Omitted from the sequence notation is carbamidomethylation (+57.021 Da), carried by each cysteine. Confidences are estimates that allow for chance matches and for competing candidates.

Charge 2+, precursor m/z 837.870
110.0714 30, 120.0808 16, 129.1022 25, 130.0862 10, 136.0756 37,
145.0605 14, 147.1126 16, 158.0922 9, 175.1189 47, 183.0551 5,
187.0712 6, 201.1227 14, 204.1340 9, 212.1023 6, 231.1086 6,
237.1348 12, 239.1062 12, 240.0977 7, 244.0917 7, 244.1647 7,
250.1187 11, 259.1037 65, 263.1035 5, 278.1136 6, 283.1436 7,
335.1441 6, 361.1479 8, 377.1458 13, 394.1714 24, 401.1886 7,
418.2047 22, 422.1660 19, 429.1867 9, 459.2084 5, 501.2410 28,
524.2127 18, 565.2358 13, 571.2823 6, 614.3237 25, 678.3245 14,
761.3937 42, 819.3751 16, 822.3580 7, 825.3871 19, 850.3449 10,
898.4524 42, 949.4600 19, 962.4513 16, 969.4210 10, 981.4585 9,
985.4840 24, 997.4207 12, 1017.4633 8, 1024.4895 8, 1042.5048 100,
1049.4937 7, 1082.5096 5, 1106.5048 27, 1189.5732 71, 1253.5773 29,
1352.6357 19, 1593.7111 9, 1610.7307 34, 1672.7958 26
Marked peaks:
1042.5048 y10-64
1189.5732 y11-64
259.1037 b3
175.1189 y1
761.3937 y7-64
898.4524 y8-64
136.0756 immonium Y
110.0714 immonium H
1253.5773 y11
501.2410 y5-64
1106.5048 y10
614.3237 y6-64
985.4840 y9-64
394.1714 a4
418.2047 y4
825.3871 y7
422.1660 b4
1352.6357 y12-64
120.0808 immonium F
962.4513 y8
678.3245 y6
145.0605 b2
565.2358 y5
997.4207 b9
969.4210 a9
850.3449 b8
158.0922 y1-17
429.1867 internal FGSH
1049.4937 y9
822.3580 a8
244.0917 internal GGE
231.1086 a3
Plausible peptides: {"SGNYFGSHFIM[+15.9949]GGER": 0.99}
Modified residues: oxidation on M11
Chemical formula: C73H103N21O23S
Monoisotopic mass: 1673.7256 Da
Cleavages seen: 11 of 14
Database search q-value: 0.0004
Neutral mass: 1673.725 Da
Residues whose order the peaks leave open: S1-G2, G12-E14

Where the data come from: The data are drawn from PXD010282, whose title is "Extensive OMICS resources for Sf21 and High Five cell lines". Species in the dataset: Spodoptera frugiperda and Trichoplusia ni. Conditions of this sample: strain: Sf21; material: cells; extract: tryptic peptides, high pH reversed-phase prefractionated; method: MaxQuant Andromeda peak list, HCD FTMS. Peptides were produced with trypsin as the protease. Charge deconvolution was applied to those fragments whose charge was readable.